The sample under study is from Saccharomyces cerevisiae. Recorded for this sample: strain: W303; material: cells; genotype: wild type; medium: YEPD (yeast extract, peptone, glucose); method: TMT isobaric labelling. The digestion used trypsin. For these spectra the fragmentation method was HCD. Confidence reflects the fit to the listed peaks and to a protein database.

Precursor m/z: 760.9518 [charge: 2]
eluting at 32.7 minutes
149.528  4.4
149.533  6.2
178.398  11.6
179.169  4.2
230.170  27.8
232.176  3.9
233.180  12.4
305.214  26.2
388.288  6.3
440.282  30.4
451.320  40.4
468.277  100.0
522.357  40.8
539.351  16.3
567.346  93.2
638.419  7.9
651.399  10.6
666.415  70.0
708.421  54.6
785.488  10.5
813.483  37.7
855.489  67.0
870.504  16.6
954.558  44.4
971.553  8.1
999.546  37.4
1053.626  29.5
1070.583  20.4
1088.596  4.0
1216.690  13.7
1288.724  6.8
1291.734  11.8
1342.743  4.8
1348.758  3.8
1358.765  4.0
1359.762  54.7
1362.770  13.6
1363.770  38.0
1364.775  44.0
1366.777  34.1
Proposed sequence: (tmtpro)-YVVFGEAK(tmtpro) (secure, 99%)
PTMs: a TMTpro tag on the N-terminus and a TMTpro tag on K8
Precursor error: -0.3 ppm
Share of listed intensity explained: 71%
From protein: Nascent polypeptide-associated complex subunit alpha (EGD2, P38879)
Position in protein: 63-70
Organism: Saccharomyces cerevisiae
Specificity: one end was not made by the enzyme
Stretches of unproven order: none
Annotation:
y(1): 451.320
y(2): 522.357
y(3): 651.399
y(4): 708.421
y(5): 855.489
y(6): 954.558
y(7): 1053.626
b(1): 468.277
b(2): 567.346
b(3): 666.415
b(4): 813.483
b(5): 870.504
b(6): 999.546
b(7): 1070.583
a(1): 440.282
a(2): 539.351
a(3): 638.419
a(4): 785.488
a(6): 971.553
intact tag: 305.214